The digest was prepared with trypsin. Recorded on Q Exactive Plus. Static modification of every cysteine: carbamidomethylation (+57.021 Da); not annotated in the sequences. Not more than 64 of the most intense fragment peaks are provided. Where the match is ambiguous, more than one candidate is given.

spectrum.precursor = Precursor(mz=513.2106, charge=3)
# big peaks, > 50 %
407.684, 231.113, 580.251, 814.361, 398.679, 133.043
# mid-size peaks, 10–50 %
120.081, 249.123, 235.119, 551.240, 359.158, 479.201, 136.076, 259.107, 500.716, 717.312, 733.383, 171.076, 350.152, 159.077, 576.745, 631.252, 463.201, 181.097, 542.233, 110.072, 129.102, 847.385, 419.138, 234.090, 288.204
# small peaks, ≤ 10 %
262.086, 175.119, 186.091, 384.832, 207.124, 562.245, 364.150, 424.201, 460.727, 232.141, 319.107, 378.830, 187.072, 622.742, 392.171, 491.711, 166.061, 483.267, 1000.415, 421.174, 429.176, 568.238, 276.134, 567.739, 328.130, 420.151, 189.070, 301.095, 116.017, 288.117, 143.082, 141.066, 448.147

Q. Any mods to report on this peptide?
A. None to report.

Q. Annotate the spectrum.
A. y1+ +R at 175.12; y2+ +G at 232.14; y3+ +C at 392.17; y4+ +S at 479.20; y5+ +T at 580.25; y6+ +H at 717.31; y6++ at 359.16; y7+ +P at 814.36; y7++ at 407.68; y9++ +GE at 500.72; y10++ +T at 551.24; y11++ +C at 631.25; y11+++ at 421.17; y5-H2O+ at 562.25; y6-H2O++ at 350.15; y7-H2O++ at 398.68; y8-H2O++ at 463.20; y9-H2O++ at 491.71; y10-H2O++ at 542.23; y11-NH3++ at 622.74; b2-H2O+ at 259.11; b3-H2O+ at 419.14; a2+ at 249.12; int(TG-H2O) at 141.07; int(TG) at 159.08; int(GE) at 187.07; int(PH-CO) at 207.12; int(CT-CO) at 234.09; int(PH) at 235.12; int(CT) at 262.09; int(TGE) at 288.12; int(CTG-H2O) at 301.10; int(CTG) at 319.11; int(CTGE) at 448.15; H immonium at 110.07; F immonium at 120.08; C(cam) immonium at 133.04

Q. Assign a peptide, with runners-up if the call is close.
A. EFCTGEPHTSCGR - 99%